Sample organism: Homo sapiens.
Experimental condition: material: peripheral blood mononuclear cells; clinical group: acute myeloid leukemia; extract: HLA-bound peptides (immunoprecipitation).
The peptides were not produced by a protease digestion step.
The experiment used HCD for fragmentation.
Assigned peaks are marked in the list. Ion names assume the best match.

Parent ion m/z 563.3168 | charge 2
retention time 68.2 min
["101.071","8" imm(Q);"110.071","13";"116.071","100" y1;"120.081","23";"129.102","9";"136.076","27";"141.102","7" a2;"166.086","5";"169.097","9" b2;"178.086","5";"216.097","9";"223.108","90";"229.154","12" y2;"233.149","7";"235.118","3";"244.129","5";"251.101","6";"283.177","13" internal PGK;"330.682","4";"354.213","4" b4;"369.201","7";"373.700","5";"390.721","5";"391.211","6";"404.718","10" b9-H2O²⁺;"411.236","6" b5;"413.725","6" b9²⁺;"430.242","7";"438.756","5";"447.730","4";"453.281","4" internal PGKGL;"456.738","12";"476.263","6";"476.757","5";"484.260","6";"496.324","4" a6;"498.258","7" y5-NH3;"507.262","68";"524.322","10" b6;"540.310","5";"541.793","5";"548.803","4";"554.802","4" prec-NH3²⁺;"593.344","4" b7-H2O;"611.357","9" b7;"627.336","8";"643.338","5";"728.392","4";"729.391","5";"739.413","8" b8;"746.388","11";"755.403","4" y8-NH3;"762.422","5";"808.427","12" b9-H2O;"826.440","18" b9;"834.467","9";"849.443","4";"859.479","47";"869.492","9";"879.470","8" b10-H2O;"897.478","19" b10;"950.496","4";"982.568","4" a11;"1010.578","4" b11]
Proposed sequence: APGKGLSQSALP (confidence 99%)
Formula: C49H84N14O16
Calculated monoisotopic mass: 1124.6190 Da
Precursor mass error: +0.1 ppm
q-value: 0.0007